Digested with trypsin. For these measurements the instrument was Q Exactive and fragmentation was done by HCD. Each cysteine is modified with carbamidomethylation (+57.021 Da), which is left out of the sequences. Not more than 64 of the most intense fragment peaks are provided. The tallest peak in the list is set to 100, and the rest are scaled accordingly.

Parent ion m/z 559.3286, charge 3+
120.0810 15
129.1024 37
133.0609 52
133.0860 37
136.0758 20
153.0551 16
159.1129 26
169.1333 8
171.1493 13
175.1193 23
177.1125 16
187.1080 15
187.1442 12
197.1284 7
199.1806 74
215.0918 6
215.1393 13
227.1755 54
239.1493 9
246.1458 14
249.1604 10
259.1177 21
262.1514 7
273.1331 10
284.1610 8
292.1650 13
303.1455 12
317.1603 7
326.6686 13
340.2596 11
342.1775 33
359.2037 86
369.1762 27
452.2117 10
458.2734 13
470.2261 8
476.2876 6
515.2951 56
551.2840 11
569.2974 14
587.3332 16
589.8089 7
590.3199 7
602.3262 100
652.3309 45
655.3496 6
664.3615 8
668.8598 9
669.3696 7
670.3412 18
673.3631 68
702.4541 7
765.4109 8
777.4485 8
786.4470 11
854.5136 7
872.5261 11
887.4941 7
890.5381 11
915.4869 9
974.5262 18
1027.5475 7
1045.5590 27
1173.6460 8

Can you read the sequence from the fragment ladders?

The precursor sits at m/z 559.3286 with charge 3+, so the neutral mass is 1674.964 Da.

y series, read from the C-terminus, starting from water plus a proton (19.018):
y1 175.1193: +156.1015 = R
y2 262.1514: +87.0321 = S
y3 359.2037: +97.0523 = P
y4 458.2734: +99.0697 = V
y5 515.2951: +57.0217 = G
y6 602.3262: +87.0311 = S
y7 673.3631: +71.0369 = A
y8 786.4470: +113.0839 = L/I
y9 887.4941: +101.0471 = T
y10 974.5262: +87.0321 = S
y11 1045.5590: +71.0328 = A
From the last y ion to the intact peptide (MH+): 630.41 = a gap that this step does not resolve

b series, read from the N-terminus, beginning at a proton (1.007):
b2 227.1755: +226.1682 = possibly L/I + L/I
b3 340.2596: +113.0841 = L/I
b 702.4541: +362.1945 = a gap that this step does not resolve
b 890.5381: +188.0840 = a gap that may be S + T (this step gives no order)

Joining the ladders at b 340.2596 and y 1045.5590: 291.16 = a gap that may be K + Y (this step gives no order)

Together the steps give (226.1682 Da)L(291.16 Da)ASTLASGVPSR, with each open stretch written as its mass. Mass does not tell L from I, so L stands for either.

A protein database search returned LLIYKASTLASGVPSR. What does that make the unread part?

- LL: calculated 226.168, observed 226.1682
- YK: calculated 291.158, observed 291.16
Whole peptide: calculated 1674.967 Da, measured 1674.964.

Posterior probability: 99%
Explained peaks: y6+ (602.3262); y3+ (359.2037); a2+ (199.1806); y7+ (673.3631); y5+ (515.2951); b2+ (227.1755); y3-NH3+ (342.1775); y11+ (1045.5590); y1+ (175.1193); imm. Y (136.0758); y10+ (974.5262); y12++ (587.3332); int TL (215.1393); y4+ (458.2734); int YK (292.1650); int TL-CO (187.1442); b8+ (890.5381); b3+ (340.2596); b8-H2O+ (872.5261); y8+ (786.4470); y13++ (668.8598); int VPS (284.1610); int VP-CO (169.1333); b6+ (702.4541); y9+ (887.4941); int VP (197.1284); y2+ (262.1514); y11-H2O+ (1027.5475); int IYKA (476.2876); y7-H2O+ (655.3496)